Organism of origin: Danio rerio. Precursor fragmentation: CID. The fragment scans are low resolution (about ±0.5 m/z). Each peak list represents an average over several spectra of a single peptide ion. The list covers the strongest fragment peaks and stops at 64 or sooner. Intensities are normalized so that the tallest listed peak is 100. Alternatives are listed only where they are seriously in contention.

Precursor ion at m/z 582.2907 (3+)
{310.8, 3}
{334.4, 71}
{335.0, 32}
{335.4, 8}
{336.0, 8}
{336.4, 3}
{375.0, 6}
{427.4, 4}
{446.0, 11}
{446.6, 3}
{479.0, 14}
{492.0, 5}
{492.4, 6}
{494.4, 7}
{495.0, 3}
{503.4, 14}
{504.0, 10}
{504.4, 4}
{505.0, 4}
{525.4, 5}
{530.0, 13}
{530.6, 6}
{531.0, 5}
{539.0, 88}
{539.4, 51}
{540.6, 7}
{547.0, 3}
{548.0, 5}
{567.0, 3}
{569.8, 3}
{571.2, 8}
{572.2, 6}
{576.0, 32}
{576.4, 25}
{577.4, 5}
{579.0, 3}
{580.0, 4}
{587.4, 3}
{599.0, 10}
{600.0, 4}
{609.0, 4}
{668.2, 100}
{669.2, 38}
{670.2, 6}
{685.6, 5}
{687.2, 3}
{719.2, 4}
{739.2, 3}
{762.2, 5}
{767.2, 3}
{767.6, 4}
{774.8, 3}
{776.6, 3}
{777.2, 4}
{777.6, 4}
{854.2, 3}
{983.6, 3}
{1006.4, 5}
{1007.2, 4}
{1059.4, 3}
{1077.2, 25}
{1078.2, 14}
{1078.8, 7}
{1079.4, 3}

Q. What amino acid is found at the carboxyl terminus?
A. R, that is, arginine.

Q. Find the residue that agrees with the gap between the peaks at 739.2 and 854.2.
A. A residue mass of 115.0, that of aspartate (D), matches the observed gap of 115.0.

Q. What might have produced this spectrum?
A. M(ox)YPASPVEDAPPVSLR
Reliability: confident, 99%

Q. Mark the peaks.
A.
m/z 375.0: y3
m/z 571.2: y5
m/z 668.2: y6
m/z 334.4: y6++
m/z 739.2: y7
m/z 854.2: y8
m/z 479.0: b4
m/z 762.2: b7
m/z 446.0: b8++
m/z 503.4: b9++
m/z 1077.2: b10
m/z 539.0: b10++
m/z 685.6: b13++
m/z 548.0: b5-H2O
m/z 530.0: b10-H2O++
m/z 576.0: prec-H2O+++
m/z 1078.2: b10 isotope